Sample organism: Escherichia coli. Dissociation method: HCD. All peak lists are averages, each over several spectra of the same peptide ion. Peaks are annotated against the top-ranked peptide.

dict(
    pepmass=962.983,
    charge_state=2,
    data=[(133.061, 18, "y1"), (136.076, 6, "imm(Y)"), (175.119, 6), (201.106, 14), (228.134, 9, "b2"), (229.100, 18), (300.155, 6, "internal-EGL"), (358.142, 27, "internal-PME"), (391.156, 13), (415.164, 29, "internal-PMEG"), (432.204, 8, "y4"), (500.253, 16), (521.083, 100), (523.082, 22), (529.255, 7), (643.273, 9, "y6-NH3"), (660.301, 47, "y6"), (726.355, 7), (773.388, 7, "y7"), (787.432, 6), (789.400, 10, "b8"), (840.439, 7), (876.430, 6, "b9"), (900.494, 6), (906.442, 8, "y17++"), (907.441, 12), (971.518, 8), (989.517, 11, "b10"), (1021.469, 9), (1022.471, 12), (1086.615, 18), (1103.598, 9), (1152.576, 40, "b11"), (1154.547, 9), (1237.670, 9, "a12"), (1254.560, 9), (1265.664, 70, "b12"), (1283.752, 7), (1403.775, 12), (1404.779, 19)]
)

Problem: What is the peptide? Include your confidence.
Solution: LNAQPHGASLYLPMEGLN
Assignment confidence: almost certain

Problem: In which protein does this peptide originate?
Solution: Aromatic-amino-acid aminotransferase (tyrB, P04693), residues 56 to 73.

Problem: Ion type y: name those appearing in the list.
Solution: y1, y4, y6, y7 and y17.

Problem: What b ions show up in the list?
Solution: b2, b8, b9, b10, b11 and b12.

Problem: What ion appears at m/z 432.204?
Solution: m/z 432.204: y4, the last 4 residues (EGLN), charge 1+.